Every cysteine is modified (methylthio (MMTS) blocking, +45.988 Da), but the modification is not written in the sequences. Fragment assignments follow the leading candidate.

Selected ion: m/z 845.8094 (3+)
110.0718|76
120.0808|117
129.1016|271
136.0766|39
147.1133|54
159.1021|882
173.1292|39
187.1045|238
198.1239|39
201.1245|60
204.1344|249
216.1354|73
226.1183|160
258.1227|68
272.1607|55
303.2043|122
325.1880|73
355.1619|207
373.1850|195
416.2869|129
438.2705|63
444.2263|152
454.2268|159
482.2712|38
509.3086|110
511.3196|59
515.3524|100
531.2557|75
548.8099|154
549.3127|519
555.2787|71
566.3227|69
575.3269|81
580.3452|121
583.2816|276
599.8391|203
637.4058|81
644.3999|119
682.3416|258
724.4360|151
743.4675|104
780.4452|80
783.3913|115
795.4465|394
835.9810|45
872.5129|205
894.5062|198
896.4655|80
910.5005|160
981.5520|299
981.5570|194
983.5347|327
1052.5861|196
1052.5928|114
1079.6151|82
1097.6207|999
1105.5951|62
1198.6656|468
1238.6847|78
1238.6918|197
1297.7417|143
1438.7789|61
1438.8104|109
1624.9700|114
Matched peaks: 147.1133 y1 | 204.1344 y2 | 303.2043 y3 | 416.2869 y4 | 515.3524 y5 | 644.3999 y6 | 743.4675 y7 | 872.5129 y8 | 1097.6207 y10 | 549.3127 y10(2+) | 1198.6656 y11 | 599.8391 y11(2+) | 1297.7417 y12 | 187.1045 b2 | 373.1850 b3 | 444.2263 b4 | 531.2557 b5 | 983.5347 b10 | 548.8099 b11(2+) | 1238.6918 b13 | 1438.8104 b15 | 129.1016 y1-H2O | 1079.6151 y10-H2O | 575.3269 b12-H2O(2+) | 173.1292 internal-VT-CO | 198.1239 internal-PQ-CO | 201.1245 internal-VT | 216.1354 internal-SK | 226.1183 internal-PQ | 258.1227 internal-WA | 272.1607 internal-AVT | 325.1880 internal-PGGL | 355.1619 internal-PQE | 438.2705 internal-PGGLL | 454.2268 internal-PQEV | 509.3086 internal-PGGLLA | 682.3416 internal-PQEVEV
Candidate sequences:
1. SVWASKPGGLLAAVTPQEVEVLVGK - 0.99
PTMs: none
Formula: C116H191N29O34
Precursor mass error: -1.8 ppm
Share of listed intensity explained: 61%
Order taken from the database: S1-V2, K6-L10, P16-Q17

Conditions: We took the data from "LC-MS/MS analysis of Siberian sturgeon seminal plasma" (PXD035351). This sample is of Acipenser baerii origin. Experimental condition: material: seminal plasma; treatment: LH-RH injection. Protein digestion was performed with trypsin. The mass spectrometer used for acquisition was Orbitrap Exploris 480.